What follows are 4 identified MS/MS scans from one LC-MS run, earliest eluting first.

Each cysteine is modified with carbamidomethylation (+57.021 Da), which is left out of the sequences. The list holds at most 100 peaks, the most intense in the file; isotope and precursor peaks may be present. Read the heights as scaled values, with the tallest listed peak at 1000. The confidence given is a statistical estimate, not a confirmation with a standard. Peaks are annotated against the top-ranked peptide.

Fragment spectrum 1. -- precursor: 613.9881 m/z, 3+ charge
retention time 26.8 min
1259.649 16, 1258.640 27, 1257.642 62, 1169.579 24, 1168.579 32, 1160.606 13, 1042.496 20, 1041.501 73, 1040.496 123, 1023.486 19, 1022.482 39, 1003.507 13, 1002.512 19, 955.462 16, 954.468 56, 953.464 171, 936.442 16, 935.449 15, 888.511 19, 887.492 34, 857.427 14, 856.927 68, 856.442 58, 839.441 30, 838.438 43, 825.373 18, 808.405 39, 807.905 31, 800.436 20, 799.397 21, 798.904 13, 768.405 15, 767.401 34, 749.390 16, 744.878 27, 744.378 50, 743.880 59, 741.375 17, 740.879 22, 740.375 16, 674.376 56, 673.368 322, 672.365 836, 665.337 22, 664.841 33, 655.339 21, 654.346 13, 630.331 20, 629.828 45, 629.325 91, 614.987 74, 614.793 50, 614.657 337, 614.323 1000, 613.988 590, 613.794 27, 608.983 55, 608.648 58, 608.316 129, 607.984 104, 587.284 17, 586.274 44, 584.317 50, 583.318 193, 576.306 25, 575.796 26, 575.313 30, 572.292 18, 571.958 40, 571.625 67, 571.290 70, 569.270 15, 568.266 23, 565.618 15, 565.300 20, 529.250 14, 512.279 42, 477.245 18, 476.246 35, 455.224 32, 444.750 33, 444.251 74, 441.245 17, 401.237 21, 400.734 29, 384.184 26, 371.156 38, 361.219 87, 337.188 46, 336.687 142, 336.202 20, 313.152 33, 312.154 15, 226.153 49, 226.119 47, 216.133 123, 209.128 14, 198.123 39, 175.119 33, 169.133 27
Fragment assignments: precursor^3+ isotope 614.32, y6 672.37, precursor^3+ 613.99, precursor^3+ 2nd isotope 614.66, y6 isotope 673.37, b6 583.32, b10 953.46, y6^2+ 336.69, precursor-NH3^3+ 608.32, b11 1040.50, SK internal 216.13, precursor-H2O^3+ 607.98, y12^2+ 629.33, y3 361.22, precursor^3+ 3rd isotope 614.99, y8^2+ 444.25, b11 isotope 1041.50, y17^3+ 571.29, y17^3+ isotope 571.63, y12 1257.64, y15^2+ 743.88, y17^2+ 856.44, precursor-NH3^3+ isotope 608.65, b10 isotope 954.47, y6 2nd isotope 674.38, precursor-NH3^3+ 2nd isotope 608.98, b6 isotope 584.32, y15^2+ isotope 744.38, b2 226.15, PQ internal 226.12, y6^2+ isotope 337.19, y12^2+ isotope 629.83, b9 838.44, b5 512.28, y17^3+ 2nd isotope 571.96, PQ-CO internal 198.12, b11-H2O 1022.48, y16^2+ isotope 808.41, PSAD internal 371.16, y4 476.25, y8 887.49, b8 767.40, y13^2+ 664.84, y8^2+ isotope 444.75, y1 175.12, PQS internal 313.15, b12 1168.58, PQSAA internal 455.22, y16^2+ 807.91, b9 isotope 839.44, y5 575.31, y7^2+ 400.73, y12 isotope 1258.64, y15^2+ 2nd isotope 744.88, b12-H2O^2+ 575.80, PQSA internal 384.18, b12 isotope 1169.58, b15^2+ isotope 740.88, y13^2+ isotope 665.34, y16-NH3^2+ 799.40, y6-NH3 655.34, y7^2+ isotope 401.24, b6-H2O 565.30, b11 2nd isotope 1042.50, b3-H2O 336.20, y12^2+ 2nd isotope 630.33, b11-H2O isotope 1023.49, y9 1002.51, y4 isotope 477.25, y17^3+ 3rd isotope 572.29, b15^2+ 2nd isotope 741.38, b4 441.25, b8-H2O 749.39, b10-NH3 936.44, y12 2nd isotope 1259.65, b15^2+ 740.38, b10-H2O 935.45, b8 isotope 768.41, PVD internal 312.15, b2-NH3 209.13, y9 isotope 1003.51, y6-H2O 654.35, y16-H2O^2+ 798.90
Call: KPQSAAPSADSKPVDVSR (confidence 99%)
Mods: none; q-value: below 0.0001; From protein: Aminoacyl tRNA synthetase complex-interacting multifunctional protein 1 (A0A8C2QGX2); Protein's organism: Cricetulus griseus; Neutral mass: 1838.942 Da; Order not shown by the fragments: P7-S8, V16-S17

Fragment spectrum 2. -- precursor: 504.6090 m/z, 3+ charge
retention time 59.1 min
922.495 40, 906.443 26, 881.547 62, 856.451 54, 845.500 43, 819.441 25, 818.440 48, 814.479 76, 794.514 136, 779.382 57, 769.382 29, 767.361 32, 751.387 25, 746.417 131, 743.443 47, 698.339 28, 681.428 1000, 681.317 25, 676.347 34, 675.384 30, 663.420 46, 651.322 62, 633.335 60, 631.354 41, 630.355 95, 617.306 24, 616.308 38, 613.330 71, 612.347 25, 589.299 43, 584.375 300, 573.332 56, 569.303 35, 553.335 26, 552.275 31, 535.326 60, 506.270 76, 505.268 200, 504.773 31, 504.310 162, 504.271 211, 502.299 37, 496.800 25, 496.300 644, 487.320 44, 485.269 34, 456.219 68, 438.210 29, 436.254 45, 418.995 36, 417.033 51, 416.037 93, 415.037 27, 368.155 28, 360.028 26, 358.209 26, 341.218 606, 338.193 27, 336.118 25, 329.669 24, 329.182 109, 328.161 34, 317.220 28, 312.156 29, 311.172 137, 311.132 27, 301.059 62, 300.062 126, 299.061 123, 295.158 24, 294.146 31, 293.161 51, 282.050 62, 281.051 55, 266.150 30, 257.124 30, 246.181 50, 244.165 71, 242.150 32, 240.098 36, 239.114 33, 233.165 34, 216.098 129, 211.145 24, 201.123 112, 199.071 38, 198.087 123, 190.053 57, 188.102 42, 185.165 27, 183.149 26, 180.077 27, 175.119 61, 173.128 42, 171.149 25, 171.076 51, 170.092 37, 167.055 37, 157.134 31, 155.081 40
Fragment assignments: y5 630.36, y7 814.48, y5-NH3 613.33, b4 456.22, y2 246.18, y6 743.44, y5 isotope 631.35, y4 502.30, b5 569.30, y4-NH3 485.27, b3 328.16, b5-NH3 552.28, b7 769.38, b4-H2O 438.21, b6 698.34, b3-NH3 311.13, b6-NH3 681.32
Call: QAQQLEALQQQVK (confidence 85%)
Mods: none; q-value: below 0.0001; Neutral mass: 1510.805 Da; Order not shown by the fragments: Q1-Q3, V12-K13
Probably mixed in: QSLPPGLAVK (2+, m/z 505.30): b2 216.10, y3 317.22, b3 329.18, y5 487.32, y6 584.38, y7 681.43, y8 794.51, y9 881.55

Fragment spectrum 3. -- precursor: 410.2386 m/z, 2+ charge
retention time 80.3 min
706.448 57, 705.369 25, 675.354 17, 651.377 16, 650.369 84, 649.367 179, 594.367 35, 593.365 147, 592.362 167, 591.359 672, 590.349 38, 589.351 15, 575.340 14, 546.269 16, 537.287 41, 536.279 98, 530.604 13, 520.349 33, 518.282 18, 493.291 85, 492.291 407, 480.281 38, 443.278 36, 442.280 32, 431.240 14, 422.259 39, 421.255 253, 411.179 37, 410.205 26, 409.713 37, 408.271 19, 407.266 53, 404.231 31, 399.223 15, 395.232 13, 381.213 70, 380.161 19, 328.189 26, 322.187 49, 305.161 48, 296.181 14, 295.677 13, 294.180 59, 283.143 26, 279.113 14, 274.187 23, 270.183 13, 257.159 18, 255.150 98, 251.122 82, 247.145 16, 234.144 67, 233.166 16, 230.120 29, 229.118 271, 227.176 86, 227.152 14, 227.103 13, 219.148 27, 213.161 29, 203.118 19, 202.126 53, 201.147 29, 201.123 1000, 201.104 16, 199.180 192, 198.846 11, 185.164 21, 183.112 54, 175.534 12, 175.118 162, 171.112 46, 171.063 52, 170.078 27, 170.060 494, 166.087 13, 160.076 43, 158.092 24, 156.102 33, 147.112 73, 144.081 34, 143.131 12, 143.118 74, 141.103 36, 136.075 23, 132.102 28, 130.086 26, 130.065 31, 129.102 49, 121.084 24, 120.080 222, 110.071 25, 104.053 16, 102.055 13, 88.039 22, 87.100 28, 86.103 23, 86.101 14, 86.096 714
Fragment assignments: a2 201.12, Imm-L/I 86.10, y5 591.36, y4 492.29, b2 229.12, y3 421.26, Imm-F 120.08, y5 isotope 592.36, y1 175.12, y4 isotope 493.29, VA-CO internal 143.12, b4-H2O 381.21, a2 isotope 202.13, y2 322.19, y2-NH3 305.16, VA internal 171.11, y3 isotope 422.26, b5-H2O 480.28, y3-NH3 404.23, IV internal 213.16, b2 isotope 230.12, Imm-L/I isotope 87.10, VF-CO internal 219.15, b3 328.19, y1-NH3 158.09, Imm-F isotope 121.08, a1 88.04, IV-CO internal 185.16, VF internal 247.15, b4 399.22, y5^2+ 296.18
Call: DIVAVFR (confidence 99%)
Mods: none; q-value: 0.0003; Neutral mass: 818.463 Da; Order not shown by the fragments: D1-I2

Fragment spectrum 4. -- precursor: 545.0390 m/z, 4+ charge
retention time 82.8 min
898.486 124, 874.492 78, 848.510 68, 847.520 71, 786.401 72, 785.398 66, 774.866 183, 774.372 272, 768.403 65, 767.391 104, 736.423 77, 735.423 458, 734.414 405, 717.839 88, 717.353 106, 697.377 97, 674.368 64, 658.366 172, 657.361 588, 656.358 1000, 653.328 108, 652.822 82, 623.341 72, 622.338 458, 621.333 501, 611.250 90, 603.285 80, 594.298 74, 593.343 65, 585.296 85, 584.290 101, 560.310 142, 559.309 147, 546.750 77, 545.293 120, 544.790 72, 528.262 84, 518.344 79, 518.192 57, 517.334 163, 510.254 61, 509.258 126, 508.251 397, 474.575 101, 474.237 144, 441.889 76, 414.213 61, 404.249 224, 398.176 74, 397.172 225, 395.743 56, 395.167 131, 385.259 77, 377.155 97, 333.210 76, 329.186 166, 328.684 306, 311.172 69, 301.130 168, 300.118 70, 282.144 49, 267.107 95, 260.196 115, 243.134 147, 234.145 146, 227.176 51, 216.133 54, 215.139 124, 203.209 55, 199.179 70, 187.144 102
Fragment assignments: b14^2+ 774.37, y4 404.25, y5 517.33, y2 234.15, b12^2+ isotope 653.33, b13^2+ 717.35, b12^2+ 652.82, b11^2+ 603.29, b10^2+ 546.75, y3 333.21, y2-H2O 216.13
Call: IGHTGMETQHIVENILAVSK (confidence 90%)
Mods: none; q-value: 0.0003; From protein: Ribosomal L1 domain-containing protein 1 (Rsl1d1, G3GWL7); Protein's organism: Cricetulus griseus; Neutral mass: 2176.127 Da; Order not shown by the fragments: I1-H10, S19-K20
Probably mixed in: HEQILILEPPSDLK (3+, m/z 544.64): y2 260.20, b2 267.11, b3 395.17, b4 508.25, y5 559.31, b5 621.33, y6 656.36, b6 734.41, y7 785.40, y8 898.49

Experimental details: Sample source (organism): Cricetulus griseus. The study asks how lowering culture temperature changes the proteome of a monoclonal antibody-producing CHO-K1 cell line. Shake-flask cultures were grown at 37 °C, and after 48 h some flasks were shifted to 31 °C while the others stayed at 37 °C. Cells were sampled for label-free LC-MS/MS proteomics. The sample: strain: CHO-K1 (monoclonal antibody producing); material: cells; medium: SFM-II; treatment: 37 °C (no shift). The protease here was trypsin. Instrument: Orbitrap Eclipse; fragmentation: HCD.